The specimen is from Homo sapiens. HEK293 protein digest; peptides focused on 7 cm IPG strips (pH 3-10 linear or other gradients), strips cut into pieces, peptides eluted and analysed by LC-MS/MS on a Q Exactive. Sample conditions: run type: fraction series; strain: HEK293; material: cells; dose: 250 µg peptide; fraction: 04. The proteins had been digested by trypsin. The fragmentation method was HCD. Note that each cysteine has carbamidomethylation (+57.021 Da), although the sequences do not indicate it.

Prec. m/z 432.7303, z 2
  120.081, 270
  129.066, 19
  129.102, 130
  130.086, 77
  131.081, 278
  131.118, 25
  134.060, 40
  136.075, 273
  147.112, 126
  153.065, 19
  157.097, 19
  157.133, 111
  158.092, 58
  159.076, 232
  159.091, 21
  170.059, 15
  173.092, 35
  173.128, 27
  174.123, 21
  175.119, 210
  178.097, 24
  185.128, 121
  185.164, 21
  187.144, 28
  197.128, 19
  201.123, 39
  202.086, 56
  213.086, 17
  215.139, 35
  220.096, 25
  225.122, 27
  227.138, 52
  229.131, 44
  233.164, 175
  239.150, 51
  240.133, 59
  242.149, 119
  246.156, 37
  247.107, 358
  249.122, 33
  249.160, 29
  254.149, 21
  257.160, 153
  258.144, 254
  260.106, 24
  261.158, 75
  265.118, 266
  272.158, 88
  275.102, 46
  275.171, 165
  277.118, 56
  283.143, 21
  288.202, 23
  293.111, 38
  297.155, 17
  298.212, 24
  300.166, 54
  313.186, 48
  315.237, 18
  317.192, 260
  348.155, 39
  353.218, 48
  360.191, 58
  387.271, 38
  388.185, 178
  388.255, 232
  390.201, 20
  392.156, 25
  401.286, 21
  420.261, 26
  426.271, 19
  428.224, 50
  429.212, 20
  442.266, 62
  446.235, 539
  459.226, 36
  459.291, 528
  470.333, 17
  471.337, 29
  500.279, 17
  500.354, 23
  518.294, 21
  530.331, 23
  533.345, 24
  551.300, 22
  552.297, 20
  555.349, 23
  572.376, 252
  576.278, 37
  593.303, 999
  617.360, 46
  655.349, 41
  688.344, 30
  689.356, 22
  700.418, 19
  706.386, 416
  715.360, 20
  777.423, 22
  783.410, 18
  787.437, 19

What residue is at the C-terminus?
Residue: arginine (R).

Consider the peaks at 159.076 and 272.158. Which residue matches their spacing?
Difference 113.082, in line with leucine or isoleucine (L/I) (residue mass 113.084).

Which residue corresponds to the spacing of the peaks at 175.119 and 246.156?
The difference is 71.037, which corresponds to alanine (A), residue mass 71.037.

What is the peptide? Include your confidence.
SALFEAAR
Probability: 99%

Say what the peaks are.
y5	593.30
y4	446.24
y6	706.39
a2	131.08
imm F	120.08
y3	317.19
b2	159.08
y1	175.12
internal-LF-CO	233.16
internal-AL	185.13
internal-AL-CO	157.13
b3	272.16
internal-LF	261.16
y1-NH3	158.09
internal-FE	277.12
y3-NH3	300.17
y4-H2O	428.22
y2-NH3	229.13
internal-FEA	348.16
y5-NH3	576.28
y2	246.16
internal-FE-CO	249.12
y7	777.42
y6-NH3	689.36
b3-H2O	254.15
y4-NH3	429.21
internal-LFE	390.20
y5 2+	297.16

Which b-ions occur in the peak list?
b2 and b3.

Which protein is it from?
Huntingtin (HTT, P42858), residues 2162 to 2169.

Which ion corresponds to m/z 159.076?
m/z: 159.076 | Ion: b2 | Description: the first 2 residues (SA), charge 1+